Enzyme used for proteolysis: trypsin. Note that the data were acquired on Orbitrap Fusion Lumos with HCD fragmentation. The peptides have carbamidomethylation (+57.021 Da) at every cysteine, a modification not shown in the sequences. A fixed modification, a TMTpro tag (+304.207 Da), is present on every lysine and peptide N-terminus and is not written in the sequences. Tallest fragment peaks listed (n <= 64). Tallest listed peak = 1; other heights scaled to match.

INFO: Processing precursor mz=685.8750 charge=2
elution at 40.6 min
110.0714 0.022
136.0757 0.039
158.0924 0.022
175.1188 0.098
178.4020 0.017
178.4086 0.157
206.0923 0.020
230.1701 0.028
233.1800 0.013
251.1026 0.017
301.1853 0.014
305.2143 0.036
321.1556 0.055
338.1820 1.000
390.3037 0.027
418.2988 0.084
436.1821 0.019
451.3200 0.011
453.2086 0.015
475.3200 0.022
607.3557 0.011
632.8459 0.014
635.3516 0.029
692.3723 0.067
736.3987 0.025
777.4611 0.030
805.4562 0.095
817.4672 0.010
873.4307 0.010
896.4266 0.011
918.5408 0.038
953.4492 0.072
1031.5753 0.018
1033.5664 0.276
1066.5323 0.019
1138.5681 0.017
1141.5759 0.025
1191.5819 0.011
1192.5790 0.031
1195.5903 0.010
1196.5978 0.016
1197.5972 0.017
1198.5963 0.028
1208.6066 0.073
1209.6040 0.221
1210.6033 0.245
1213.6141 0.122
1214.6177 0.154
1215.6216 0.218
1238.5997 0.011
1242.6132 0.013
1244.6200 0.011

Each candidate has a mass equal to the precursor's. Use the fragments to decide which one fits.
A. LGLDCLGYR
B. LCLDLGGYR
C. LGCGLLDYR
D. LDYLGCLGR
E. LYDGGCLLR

The answer is C. How many b and y ions match? 7 for A, 5 for B, 13 for C, 4 for D and 4 for E.

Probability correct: 99%
Interpreted peaks: 136.0757 imm(Y); 158.0924 y1-NH3; 175.1188 y1; 305.2143 cleaved tag; 321.1556 y2-NH3; 338.1820 y2; 390.3037 a1; 418.2988 b1; 436.1821 y3-NH3; 453.2086 y3; 475.3200 b2; 607.3557 a3; 635.3516 b3; 692.3723 b4; 736.3987 y6; 777.4611 a5; 805.4562 b5; 896.4266 y7; 918.5408 b6; 953.4492 y8; 1033.5664 b7